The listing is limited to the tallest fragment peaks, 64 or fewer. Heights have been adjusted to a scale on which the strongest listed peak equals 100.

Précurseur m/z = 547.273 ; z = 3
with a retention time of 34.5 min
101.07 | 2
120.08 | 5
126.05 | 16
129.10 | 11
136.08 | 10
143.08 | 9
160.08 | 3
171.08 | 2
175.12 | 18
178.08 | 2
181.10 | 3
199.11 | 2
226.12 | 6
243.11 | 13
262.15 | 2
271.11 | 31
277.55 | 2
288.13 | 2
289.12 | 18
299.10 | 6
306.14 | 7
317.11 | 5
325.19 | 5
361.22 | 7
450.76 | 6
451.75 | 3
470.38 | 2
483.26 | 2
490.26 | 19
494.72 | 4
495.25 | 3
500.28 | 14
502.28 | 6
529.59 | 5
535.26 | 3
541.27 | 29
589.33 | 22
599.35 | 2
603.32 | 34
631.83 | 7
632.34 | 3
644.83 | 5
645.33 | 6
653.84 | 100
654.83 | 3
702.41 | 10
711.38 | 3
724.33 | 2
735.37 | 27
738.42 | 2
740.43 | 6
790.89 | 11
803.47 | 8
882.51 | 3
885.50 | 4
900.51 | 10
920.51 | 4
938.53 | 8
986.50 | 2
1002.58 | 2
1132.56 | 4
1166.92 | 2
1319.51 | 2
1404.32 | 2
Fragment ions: [(175.12, "y1+"), (500.28, "y4+"), (599.35, "y5+"), (502.28, "y8++"), (603.32, "y10++"), (653.84, "y11++"), (735.37, "y12++"), (171.08, "b1+"), (483.26, "y4-NH3+"), (738.42, "y6-NH3+"), (885.50, "y7-NH3+"), (644.83, "y11-H2O++"), (645.33, "y11-NH3++"), (317.11, "b2-NH3+"), (143.08, "a1+"), (306.14, "a2+"), (541.27, "parent-H2O+++"), (101.07, "immonium Q"), (120.08, "immonium F"), (136.08, "immonium Y")]
Interpretation: [Acetyl]-QYTDSTFRVPVER
Posterior probability: 99%
Monoisotopic mass: 1638.8002 Da; Explained intensity: 50%; Bonds covered: 7 of 12; Species: Homo sapiens

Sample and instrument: The sample analysed here came from Homo sapiens. Digestion protease: trypsin. The peptide ions were fragmented by HCD.